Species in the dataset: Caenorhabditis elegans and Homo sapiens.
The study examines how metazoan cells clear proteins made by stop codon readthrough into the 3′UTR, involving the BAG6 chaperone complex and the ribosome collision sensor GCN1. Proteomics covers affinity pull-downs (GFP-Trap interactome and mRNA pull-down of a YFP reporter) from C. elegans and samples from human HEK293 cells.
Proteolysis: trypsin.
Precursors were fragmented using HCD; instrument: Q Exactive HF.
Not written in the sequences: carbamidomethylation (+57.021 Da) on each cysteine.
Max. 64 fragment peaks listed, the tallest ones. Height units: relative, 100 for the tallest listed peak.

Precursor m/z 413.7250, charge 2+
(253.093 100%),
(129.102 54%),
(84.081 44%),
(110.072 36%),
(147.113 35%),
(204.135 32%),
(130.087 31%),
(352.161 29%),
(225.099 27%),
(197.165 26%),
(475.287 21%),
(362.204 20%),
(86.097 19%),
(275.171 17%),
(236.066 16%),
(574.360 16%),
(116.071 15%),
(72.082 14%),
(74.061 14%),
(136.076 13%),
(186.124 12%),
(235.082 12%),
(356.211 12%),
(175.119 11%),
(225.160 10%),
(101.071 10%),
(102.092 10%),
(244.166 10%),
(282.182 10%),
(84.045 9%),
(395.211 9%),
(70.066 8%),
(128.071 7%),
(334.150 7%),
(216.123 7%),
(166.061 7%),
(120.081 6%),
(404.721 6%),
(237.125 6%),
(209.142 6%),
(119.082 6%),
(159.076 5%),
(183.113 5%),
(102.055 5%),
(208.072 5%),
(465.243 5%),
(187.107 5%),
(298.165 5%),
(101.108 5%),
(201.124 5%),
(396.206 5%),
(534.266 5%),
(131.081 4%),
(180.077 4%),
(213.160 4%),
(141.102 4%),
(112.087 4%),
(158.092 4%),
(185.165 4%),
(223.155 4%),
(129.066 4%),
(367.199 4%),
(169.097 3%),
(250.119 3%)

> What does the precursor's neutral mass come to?
Applying (m/z − 1.00728) × 2 yields 825.435 Da.

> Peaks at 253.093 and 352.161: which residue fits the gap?
Between the peaks lies a gap of 99.068, matching valine (V), for which the residue mass is 99.068.

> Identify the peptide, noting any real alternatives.
DHVLSAGK (almost certain)

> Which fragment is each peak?
147.113 y1, 204.135 y2, 275.171 y3, 362.204 y4, 475.287 y5, 574.360 y6, 356.211 y7^2+, 253.093 b2, 352.161 b3, 465.243 b4, 129.102 y1-18, 130.087 y1-17, 186.124 y2-18, 187.107 y2-17, 235.082 b2-18, 334.150 b3-18, 534.266 b5-18, 225.099 a2, 404.721 parent-18^2+, 101.071 internal-AG-28, 129.066 internal-AG, 131.081 internal-SA-28, 159.076 internal-SA, 183.113 internal-LS-18, 185.165 internal-VL-28, 201.124 internal-LS, 213.160 internal-VL, 72.082 immonium V, 84.081 immonium K-17, 86.097 immonium L/I, 101.108 immonium K, 110.072 immonium H